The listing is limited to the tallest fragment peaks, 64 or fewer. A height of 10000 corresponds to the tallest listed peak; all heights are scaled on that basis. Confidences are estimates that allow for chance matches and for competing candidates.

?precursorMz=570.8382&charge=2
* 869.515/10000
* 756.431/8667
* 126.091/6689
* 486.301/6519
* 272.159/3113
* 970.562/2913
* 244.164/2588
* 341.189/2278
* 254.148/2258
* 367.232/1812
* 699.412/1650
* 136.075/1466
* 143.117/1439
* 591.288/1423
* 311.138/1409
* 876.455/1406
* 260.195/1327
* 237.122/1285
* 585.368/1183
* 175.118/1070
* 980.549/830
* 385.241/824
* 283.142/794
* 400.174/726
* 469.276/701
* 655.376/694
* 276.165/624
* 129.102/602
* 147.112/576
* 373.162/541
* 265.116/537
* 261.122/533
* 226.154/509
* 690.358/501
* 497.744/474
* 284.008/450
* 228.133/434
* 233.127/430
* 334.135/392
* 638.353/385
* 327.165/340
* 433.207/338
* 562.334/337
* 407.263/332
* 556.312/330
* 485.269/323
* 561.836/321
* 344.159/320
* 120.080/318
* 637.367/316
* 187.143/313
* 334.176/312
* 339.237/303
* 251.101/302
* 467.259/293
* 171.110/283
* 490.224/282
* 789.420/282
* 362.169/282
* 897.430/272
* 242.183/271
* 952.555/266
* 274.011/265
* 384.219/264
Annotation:
175.118 → y1
276.165 → y2
486.301 → y4
585.368 → y5
699.412 → y6
756.431 → y7
869.515 → y8
970.562 → y9
171.110 → b1
272.159 → b2
385.241 → b3
556.312 → b5
655.376 → b6
469.276 → y4-NH3
952.555 → y9-H2O
254.148 → b2-H2O
367.232 → b3-H2O
637.367 → b6-H2O
638.353 → b6-NH3
143.117 → a1
244.164 → a2
561.836 → precursor-H2O^2+
384.219 → internal-IGNV
562.334 → precursor-H2O^2+ 13C
Call: [+42.0106]-KTIGNVPITR (prob. 0.98)
Elemental formula: C50H89N15O15
Precursor mass error: -3.9 ppm
Bond coverage: 8 of 9
Stretches of unproven order: P7-I8

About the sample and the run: The analysed material came from Homo sapiens. Proteolysis was carried out with trypsin. Tandem mass spectra were obtained by HCD.